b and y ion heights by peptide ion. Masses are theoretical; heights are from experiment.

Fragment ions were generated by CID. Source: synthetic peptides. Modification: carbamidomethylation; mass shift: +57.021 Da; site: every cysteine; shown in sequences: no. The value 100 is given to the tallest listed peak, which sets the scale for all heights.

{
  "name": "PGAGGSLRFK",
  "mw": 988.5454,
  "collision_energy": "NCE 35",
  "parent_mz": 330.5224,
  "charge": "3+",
  "mz": [446.754, 418.243, 382.724, 348.693, 155.081, 422.227, 354.214, 450.282, 563.366, 147.113, 226.119, 294.181, 340.162, 427.194, 282.187],
  "I": [100, 18, 12, 7, 4, 4, 3, 3, 3, 2, 2, 2, 2, 2, 1],
  "assignment": ["y9²⁺", "y8²⁺", "y7²⁺", "b8²⁺", "b2", "b9²⁺", "y6²⁺", "y3", "y4", "y1", "b3", "y2", "b5", "b6", "y4²⁺"]
}

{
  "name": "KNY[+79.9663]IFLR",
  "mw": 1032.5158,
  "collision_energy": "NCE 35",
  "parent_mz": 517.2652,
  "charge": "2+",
  "mz": [905.428, 791.385, 435.271, 548.355, 859.411, 599.259, 175.119, 288.203, 746.327, 453.218, 486.175, 243.145],
  "I": [100, 24, 21, 12, 12, 10, 9, 7, 7, 3, 3, 2],
  "assignment": ["y6", "y5", "y3", "y4", "b6", "b4", "y1", "y2", "b5", "y6²⁺", "b3", "b2"]
}

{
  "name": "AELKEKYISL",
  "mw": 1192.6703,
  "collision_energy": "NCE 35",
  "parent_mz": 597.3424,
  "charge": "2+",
  "mz": [497.303, 975.551, 752.419, 862.467, 219.134, 880.514, 488.279, 201.087, 531.795, 571.309, 699.404, 993.598, 431.737, 440.761, 623.376, 314.171, 495.281, 442.266, 561.824, 332.218, 1062.583],
  "I": [100, 39, 30, 25, 20, 18, 17, 16, 12, 10, 10, 10, 9, 9, 9, 5, 4, 3, 3, 2, 2],
  "assignment": ["y8²⁺", "b8", "y6", "b7", "y2", "y7", "b8²⁺", "b2", "b9²⁺", "b5", "b6", "y8", "b7²⁺", "y7²⁺", "y5", "b3", "y4", "b4", "y9²⁺", "y3", "b9"]
}

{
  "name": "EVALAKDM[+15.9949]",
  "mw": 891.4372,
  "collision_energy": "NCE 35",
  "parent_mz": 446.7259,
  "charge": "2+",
  "mz": [480.212, 409.175, 664.333, 593.296, 332.670, 229.118, 413.239, 166.053, 281.080, 300.155, 727.398, 297.152, 484.277],
  "I": [100, 45, 24, 11, 10, 8, 6, 4, 4, 4, 4, 3, 2],
  "assignment": ["y4", "y3", "y6", "y5", "y6²⁺", "b2", "b4", "y1", "y2", "b3", "b7", "y5²⁺", "b5"]
}

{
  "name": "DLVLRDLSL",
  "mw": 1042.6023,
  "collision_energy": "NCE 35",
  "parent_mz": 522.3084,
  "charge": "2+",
  "mz": [716.430, 825.483, 456.761, 219.134, 815.499, 912.515, 328.187, 229.118, 408.253, 603.346, 447.245, 441.271, 597.372, 413.245, 464.795, 712.399, 332.218],
  "I": [100, 100, 60, 52, 52, 52, 49, 48, 46, 28, 16, 15, 15, 4, 3, 3, 1],
  "assignment": ["y6", "b7", "b8²⁺", "y2", "y7", "b8", "b3", "b2", "y7²⁺", "y5", "y4", "b4", "b5", "b7²⁺", "y8²⁺", "b6", "y3"]
}

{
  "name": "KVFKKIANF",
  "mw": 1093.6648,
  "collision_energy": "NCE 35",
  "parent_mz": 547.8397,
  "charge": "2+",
  "mz": [867.509, 465.300, 483.792, 966.577, 592.345, 815.550, 720.440, 503.334, 744.513, 434.258, 280.129, 631.429, 228.171, 375.239, 464.250, 408.279, 351.166, 929.593, 166.086, 360.724, 372.760],
  "I": [100, 80, 73, 46, 27, 27, 22, 21, 18, 16, 12, 12, 9, 8, 8, 6, 4, 4, 3, 2, 2],
  "assignment": ["y7", "b8²⁺", "y8²⁺", "y8", "y5", "b7", "y6", "b4", "b6", "y7²⁺", "y2", "b5", "b2", "b3", "y4", "b7²⁺", "y3", "b8", "y1", "y6²⁺", "b6²⁺"]
}

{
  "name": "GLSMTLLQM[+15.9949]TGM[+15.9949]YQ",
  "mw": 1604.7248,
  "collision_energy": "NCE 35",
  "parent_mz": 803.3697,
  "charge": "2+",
  "mz": [890.338, 1003.422, 716.401, 762.280, 1459.663, 603.317, 1296.600, 615.244, 844.460, 991.495, 1116.506, 1217.554, 310.140, 1092.543, 514.197, 490.233, 1149.564, 258.145, 457.175, 389.185, 1348.595],
  "I": [100, 85, 68, 56, 32, 31, 29, 25, 20, 20, 20, 19, 17, 15, 10, 7, 7, 5, 5, 3, 3],
  "assignment": ["y7", "y8", "b7", "y6", "b13", "b6", "b12", "y5", "b8", "b9", "y9", "y10", "y2", "b10", "y4", "b5", "b11", "b3", "y3", "b4", "y11"]
}

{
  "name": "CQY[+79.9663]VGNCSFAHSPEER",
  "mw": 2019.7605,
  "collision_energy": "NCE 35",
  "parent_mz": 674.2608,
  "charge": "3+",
  "mz": [695.794, 866.843, 745.328, 617.289, 610.262, 631.195, 532.126, 530.257, 754.348, 304.162, 859.310, 825.385, 667.283, 688.216, 413.196, 486.730, 289.096, 746.263, 377.678, 702.747, 802.259, 972.453, 794.789, 923.832, 930.872, 962.290, 1059.485, 1219.516, 433.204, 1049.322, 217.106, 1267.427],
  "I": [100, 84, 62, 40, 29, 29, 28, 27, 23, 19, 19, 15, 13, 12, 10, 9, 8, 8, 6, 6, 6, 6, 5, 4, 4, 4, 3, 3, 2, 2, 1, 1],
  "assignment": ["y12²⁺", "y14²⁺", "y13²⁺", "y5", "y10²⁺", "b4", "b3", "y4", "y6", "y2", "b14²⁺", "y7", "y11²⁺", "b5", "y7²⁺", "y8²⁺", "b2", "b12²⁺", "y6²⁺", "b11²⁺", "b6", "y8", "b13²⁺", "b15²⁺", "y15²⁺", "b7", "y9", "y10", "y3", "b8", "y3²⁺", "b10"]
}

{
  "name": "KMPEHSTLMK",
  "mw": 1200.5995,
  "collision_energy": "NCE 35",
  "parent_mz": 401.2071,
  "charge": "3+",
  "mz": [471.739, 537.260, 462.734, 528.254, 579.317, 312.152, 243.623, 358.692, 486.238, 492.285, 147.113, 290.162, 355.668, 130.575, 391.237],
  "I": [100, 61, 36, 36, 29, 21, 14, 14, 11, 11, 7, 7, 7, 4, 4],
  "assignment": ["y8²⁺", "y9²⁺", "b8²⁺", "b9²⁺", "y5", "b5²⁺", "b4²⁺", "y6²⁺", "b4", "y4", "y1", "y5²⁺", "b6²⁺", "b2²⁺", "y3"]
}

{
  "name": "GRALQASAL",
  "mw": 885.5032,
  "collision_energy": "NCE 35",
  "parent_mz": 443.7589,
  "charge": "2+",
  "mz": [378.212, 755.416, 361.208, 684.379, 526.310, 203.139, 597.347, 132.102, 290.171, 342.693, 398.251, 489.267, 214.130, 673.388],
  "I": [100, 64, 41, 38, 25, 22, 22, 11, 10, 7, 7, 5, 1, 1],
  "assignment": ["b8²⁺", "b8", "y4", "b7", "b5", "y2", "b6", "y1", "y3", "b7²⁺", "b4", "y5", "b2", "y7"]
}

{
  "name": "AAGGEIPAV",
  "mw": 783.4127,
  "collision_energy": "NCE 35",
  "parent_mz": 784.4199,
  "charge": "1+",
  "mz": [499.251, 667.341, 286.176, 386.167, 596.304, 399.260, 642.346],
  "I": [100, 24, 9, 8, 6, 4, 2],
  "assignment": ["b6", "b8", "y3", "b5", "b7", "y4", "y7"]
}

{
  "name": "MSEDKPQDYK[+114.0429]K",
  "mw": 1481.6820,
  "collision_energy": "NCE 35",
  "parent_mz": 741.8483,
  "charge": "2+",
  "mz": [892.452, 552.314, 931.383, 463.149, 510.777, 568.291, 676.328, 1020.547, 667.341, 389.251, 591.244, 1336.584, 632.812, 668.796, 1094.446, 1135.574, 348.122, 816.356, 219.080, 446.730, 688.297, 795.400],
  "I": [100, 41, 32, 24, 19, 17, 17, 16, 10, 9, 9, 9, 8, 8, 5, 5, 3, 3, 2, 2, 2, 2],
  "assignment": ["y6", "y3", "b8", "b4", "y7²⁺", "y8²⁺", "y10²⁺", "y7", "y4", "y2", "b5", "b10", "y9²⁺", "b10²⁺", "b9", "y8", "b3", "b7", "b2", "y6²⁺", "b6", "y5"]
}

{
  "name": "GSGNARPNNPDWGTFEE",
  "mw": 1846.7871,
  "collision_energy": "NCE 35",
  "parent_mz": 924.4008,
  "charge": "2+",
  "mz": [850.874, 868.402, 1266.561, 980.400, 786.353, 1080.482, 768.320, 1305.538, 543.263, 1424.630, 1323.583, 852.374, 754.359, 582.241, 712.819, 1571.699, 424.171, 1094.443, 1461.639, 277.103, 823.863, 525.219, 965.455, 883.347, 633.784, 766.842, 387.162, 662.295],
  "I": [100, 65, 61, 53, 48, 48, 41, 35, 29, 20, 14, 12, 11, 10, 8, 8, 7, 7, 6, 5, 5, 4, 4, 3, 2, 2, 1, 1],
  "assignment": ["b16²⁺", "b9", "b12", "y8", "b15²⁺", "b11", "y6", "y11", "b6", "b14", "b13", "y15²⁺", "b8", "y5", "b14²⁺", "b15", "y3", "y9", "y12", "y2", "y14²⁺", "y4", "b10", "y7", "b12²⁺", "y13²⁺", "b5", "b13²⁺"]
}

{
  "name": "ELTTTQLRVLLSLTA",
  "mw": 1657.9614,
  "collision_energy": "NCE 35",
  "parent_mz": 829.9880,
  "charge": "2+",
  "mz": [785.464, 1268.757, 1155.673, 734.940, 678.398, 521.798, 716.455, 634.882, 787.420, 1355.789, 504.303, 617.387, 1042.589, 658.401, 765.467, 985.640, 391.219, 674.336, 578.340, 607.877, 708.925, 943.521, 1468.873, 304.187, 344.182, 436.782, 445.229, 472.264, 546.277, 557.353, 872.556, 1113.699],
  "I": [100, 38, 23, 22, 21, 18, 17, 14, 13, 10, 9, 8, 8, 7, 6, 6, 5, 5, 4, 4, 4, 4, 4, 2, 2, 2, 2, 2, 2, 2, 2, 2],
  "assignment": ["b14²⁺", "b11", "b10", "b13²⁺", "b12²⁺", "b9²⁺", "y7", "b11²⁺", "b7", "b12", "y5", "y6", "b9", "y12²⁺", "y14²⁺", "y9", "y4", "b6", "b10²⁺", "y11²⁺", "y13²⁺", "b8", "b13", "y3", "b3", "y8²⁺", "b4", "b8²⁺", "b5", "y10²⁺", "y8", "y10"]
}